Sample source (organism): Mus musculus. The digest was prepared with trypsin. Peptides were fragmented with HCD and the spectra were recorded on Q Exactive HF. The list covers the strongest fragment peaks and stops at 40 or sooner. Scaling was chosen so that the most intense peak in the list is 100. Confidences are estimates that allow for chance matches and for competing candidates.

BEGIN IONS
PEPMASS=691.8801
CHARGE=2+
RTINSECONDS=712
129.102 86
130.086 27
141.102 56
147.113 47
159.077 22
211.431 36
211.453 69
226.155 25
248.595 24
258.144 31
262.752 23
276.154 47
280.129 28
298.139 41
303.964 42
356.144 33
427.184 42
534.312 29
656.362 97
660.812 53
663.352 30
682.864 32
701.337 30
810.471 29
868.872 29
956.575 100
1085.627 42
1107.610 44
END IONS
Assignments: y1 at 147.113, y2 at 276.154, y8 at 956.575, y9 at 1085.627, y11^2 at 656.362, b3 at 298.139, b4 at 427.184, b10 at 1107.610, y1-18 at 129.102, y1-17 at 130.086, y2-18 at 258.144, y9-18^2 at 534.312, b3-18 at 280.129, a2 at 141.102, parent-18^2 at 682.864, internal-PK at 226.155, internal-PEE at 356.144
Hits: {"APEEPKKVVEEK": 0.90}
Modifications: none | Chemical formula: C61H103N15O21 | Share of listed intensity explained: 68% | From protein: Titin (Ttn, A2ASS6) | Protein positions: 10712-10723 | Protein's organism: Mus musculus | Neutral mass: 1381.746 Da